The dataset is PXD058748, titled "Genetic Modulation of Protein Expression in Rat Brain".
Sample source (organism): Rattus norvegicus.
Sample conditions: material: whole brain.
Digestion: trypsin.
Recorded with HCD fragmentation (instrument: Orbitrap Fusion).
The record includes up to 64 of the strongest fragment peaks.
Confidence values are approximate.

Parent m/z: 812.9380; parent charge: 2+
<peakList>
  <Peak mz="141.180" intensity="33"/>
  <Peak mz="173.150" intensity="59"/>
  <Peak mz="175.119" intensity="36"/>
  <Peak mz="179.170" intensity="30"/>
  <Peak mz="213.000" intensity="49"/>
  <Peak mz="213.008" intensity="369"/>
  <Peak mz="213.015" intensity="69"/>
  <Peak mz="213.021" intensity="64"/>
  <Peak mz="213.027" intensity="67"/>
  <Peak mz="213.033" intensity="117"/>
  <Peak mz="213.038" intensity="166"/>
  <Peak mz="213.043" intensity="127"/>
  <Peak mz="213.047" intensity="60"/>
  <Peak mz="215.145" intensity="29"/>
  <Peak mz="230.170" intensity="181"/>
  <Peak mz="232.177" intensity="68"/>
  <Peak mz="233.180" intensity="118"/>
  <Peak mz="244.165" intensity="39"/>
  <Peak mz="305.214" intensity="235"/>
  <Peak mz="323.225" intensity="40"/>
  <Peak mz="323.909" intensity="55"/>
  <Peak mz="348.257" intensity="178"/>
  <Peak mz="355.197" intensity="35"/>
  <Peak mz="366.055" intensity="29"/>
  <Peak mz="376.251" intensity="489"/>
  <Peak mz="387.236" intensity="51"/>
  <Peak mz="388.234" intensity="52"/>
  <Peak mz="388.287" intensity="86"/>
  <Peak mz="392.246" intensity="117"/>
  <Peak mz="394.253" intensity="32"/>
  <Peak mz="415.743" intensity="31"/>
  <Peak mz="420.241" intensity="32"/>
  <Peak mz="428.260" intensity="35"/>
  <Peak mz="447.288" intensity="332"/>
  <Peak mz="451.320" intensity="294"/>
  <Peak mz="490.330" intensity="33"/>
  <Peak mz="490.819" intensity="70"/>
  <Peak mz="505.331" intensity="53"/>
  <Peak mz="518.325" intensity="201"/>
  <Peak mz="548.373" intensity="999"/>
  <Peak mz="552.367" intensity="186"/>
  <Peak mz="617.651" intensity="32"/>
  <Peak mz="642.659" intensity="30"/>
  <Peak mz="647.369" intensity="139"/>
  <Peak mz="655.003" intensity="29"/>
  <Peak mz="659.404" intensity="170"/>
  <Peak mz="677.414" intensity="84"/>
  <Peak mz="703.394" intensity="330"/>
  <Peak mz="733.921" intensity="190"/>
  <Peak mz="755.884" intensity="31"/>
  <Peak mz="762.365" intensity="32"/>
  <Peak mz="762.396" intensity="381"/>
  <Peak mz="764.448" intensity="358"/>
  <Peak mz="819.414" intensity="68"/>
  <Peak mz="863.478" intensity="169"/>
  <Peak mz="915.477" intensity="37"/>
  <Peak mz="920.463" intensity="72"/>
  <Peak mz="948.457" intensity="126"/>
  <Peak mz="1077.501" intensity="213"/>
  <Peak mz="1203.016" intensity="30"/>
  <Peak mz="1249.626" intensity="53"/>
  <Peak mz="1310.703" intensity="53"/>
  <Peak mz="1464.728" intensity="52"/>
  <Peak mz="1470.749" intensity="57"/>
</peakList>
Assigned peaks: y1 451.320; y2 548.373; y3 677.414; y5 863.478; y9 1249.626; b1 376.251; b2 447.288; b3 518.325; b4 647.369; b5 762.396; b6 819.414; b7 948.457; b8 1077.501; y3-H2O 659.404; a1 348.257; a3 490.330; a7 920.463; cleaved tag 305.214
Proposed peptide: (tmtpro)-AAAEDGEEPK(tmtpro)
How sure: very strong, 99%
Other candidates: none in contention
Molecular formula: C57[13C]14H115N13[15N]4O25; Error: +0.8 ppm; Bonds covered: 9 of 9; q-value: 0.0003; Protein match: DNA repair nuclease/redox regulator APEX1 (Apex1, P43138); Residues: 8-17; Measured neutral mass: 1623.861 Da; Order taken from the database: none